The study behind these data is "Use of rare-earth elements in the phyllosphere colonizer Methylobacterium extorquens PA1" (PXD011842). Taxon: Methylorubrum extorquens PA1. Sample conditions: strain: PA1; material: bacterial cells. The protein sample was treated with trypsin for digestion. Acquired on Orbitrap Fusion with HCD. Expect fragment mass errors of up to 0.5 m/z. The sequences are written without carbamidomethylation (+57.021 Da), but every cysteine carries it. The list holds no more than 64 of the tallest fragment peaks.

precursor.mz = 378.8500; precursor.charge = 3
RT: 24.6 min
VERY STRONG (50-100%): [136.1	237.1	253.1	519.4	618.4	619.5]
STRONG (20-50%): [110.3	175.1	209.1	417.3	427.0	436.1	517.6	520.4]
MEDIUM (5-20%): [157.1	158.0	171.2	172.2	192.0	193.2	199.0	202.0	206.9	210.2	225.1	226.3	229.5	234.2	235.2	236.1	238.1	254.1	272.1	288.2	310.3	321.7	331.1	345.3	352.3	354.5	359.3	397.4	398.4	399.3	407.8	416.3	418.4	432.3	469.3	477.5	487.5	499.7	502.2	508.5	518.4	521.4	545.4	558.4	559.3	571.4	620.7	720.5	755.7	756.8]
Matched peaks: 110.3 immonium H, 136.1 immonium Y, 175.1 y1, 237.1 a2, 288.2 y2, 352.3 a3, 359.3 y3, 436.1 y7++, 517.6 y8++, 519.4 y4, 520.4 y4 iso1, 618.4 y5
Best match: TYDHVCALR 0.99
Modified residues: only the fixed ones
Calculated monoisotopic mass: 1133.5288 Da
Explained intensity: 44%
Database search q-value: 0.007
Neutral mass: 1133.528 Da